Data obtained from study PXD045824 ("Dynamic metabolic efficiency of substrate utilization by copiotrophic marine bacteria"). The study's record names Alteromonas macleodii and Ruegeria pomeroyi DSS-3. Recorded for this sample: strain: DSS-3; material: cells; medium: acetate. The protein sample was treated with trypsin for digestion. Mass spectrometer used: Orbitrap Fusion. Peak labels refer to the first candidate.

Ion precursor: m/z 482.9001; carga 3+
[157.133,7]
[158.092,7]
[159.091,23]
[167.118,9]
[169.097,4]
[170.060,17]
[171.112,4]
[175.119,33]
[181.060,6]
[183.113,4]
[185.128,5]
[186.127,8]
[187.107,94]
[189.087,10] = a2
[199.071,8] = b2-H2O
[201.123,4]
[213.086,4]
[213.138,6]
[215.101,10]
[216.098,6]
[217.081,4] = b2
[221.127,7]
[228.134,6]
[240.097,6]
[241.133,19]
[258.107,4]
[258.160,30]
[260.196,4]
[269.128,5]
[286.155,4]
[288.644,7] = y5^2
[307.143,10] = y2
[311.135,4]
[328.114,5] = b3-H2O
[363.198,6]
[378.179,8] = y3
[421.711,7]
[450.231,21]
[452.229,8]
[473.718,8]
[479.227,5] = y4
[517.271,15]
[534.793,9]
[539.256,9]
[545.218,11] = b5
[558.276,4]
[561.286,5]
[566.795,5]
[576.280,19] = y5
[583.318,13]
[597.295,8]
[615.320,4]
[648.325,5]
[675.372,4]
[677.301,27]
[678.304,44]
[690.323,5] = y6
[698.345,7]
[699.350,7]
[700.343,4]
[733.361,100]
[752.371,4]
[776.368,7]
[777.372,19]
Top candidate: DTEQAVLNPTAC(+57.02)K
Match confidence: 90%
PTMs: carbamidomethylation on C12
Elemental formula: C59H99N17O23S
Calculated monoisotopic mass: 1445.6820 Da
Precursor error: -2.5 ppm
Share of listed intensity explained: 12%
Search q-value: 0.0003
From protein: Inosine-5'-monophosphate dehydrogenase (guaB, Q5LRT5)
Protein positions: 197-209
Precursor neutral mass: 1445.678 Da
Order not shown by the fragments: D1-T2, E3-A5, V6-L7, C12-K13
Probable second peptide in the scan: KTETTLATFSTSR [z=3] - y1 175.119, y3 363.198, y4 450.231, b5 561.286, y5 597.295, y6 698.345